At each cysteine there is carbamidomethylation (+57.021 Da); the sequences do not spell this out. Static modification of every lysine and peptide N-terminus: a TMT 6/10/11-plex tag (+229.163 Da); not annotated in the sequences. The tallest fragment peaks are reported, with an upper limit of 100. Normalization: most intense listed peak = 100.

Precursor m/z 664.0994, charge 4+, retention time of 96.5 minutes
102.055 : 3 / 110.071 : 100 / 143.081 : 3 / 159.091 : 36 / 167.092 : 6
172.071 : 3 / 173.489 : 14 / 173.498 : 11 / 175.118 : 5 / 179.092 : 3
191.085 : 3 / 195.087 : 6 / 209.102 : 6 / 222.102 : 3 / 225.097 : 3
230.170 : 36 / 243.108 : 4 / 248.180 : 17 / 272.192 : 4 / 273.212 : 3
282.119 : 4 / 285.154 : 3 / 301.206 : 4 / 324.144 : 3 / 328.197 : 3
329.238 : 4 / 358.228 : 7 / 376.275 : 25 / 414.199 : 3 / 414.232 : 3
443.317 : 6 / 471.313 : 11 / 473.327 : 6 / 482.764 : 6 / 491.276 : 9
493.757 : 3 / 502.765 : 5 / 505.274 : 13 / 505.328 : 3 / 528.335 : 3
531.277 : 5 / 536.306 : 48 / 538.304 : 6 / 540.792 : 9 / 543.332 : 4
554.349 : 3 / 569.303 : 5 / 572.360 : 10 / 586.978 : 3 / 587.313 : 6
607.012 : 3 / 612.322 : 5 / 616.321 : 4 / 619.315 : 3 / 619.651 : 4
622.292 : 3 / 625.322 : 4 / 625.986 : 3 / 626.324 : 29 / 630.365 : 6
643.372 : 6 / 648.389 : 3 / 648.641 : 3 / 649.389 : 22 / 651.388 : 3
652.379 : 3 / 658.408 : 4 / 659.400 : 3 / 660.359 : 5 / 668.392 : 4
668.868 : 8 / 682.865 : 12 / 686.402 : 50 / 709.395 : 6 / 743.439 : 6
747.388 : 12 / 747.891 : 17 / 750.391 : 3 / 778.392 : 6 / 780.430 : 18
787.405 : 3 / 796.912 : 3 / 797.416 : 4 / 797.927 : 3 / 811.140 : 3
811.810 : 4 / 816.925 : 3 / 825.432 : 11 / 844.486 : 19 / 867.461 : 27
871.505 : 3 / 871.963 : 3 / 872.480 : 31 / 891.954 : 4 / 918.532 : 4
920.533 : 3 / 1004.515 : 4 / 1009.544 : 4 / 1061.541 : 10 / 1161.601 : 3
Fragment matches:
y1 376.275
y2 536.306
y3 649.389
y4 780.430
y5 867.461
y6 1004.515
y6²⁺ 502.765
y7 1061.541
y7²⁺ 531.277
y12²⁺ 787.405
b1 301.206
b2 358.228
b3 471.313
b4 572.360
b5 686.402
b6 872.480
b7 1009.544
b7²⁺ 505.274
b8²⁺ 540.792
b9²⁺ 569.303
b10²⁺ 626.324
b11²⁺ 682.865
b12²⁺ 747.388
b14²⁺ 825.432
b16³⁺ 625.322
y6-H2O²⁺ 493.757
y12-H2O²⁺ 778.392
b4-H2O 554.349
b5-H2O 668.392
b14-NH3²⁺ 816.925
a1 273.212
a3 443.317
a5 658.408
a6 844.486
int(GH-CO) 167.092
int(GN) 172.071
int(GH) 195.087
int(HA) 209.102
int(HS) 225.097
int(AGN) 243.108
int(GHS) 282.119
int(GNI) 285.154
int(WH) 324.144
int(GNIE) 414.199
Imm-E 102.055
Imm-H 110.071
Imm-W 159.091
cleaved tag 230.170
b12²⁺ isotope 747.891
Proposed peptide: AGLTNWHAGNIEVGHSMICK
Confidence: 99%
Close rivals: nothing close
PTMs: only the fixed ones; Calculated mass: 2652.3670 Da; Matched intensity: 74%; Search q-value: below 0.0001; Residues whose order the peaks leave open: none

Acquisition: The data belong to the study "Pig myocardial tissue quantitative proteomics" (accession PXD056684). Sample from Sus scrofa domesticus. Experimental condition: strain: Large White; material: myocardial tissue. Digestion protease: trypsin. Fragmentation: HCD; instrument: Orbitrap Fusion.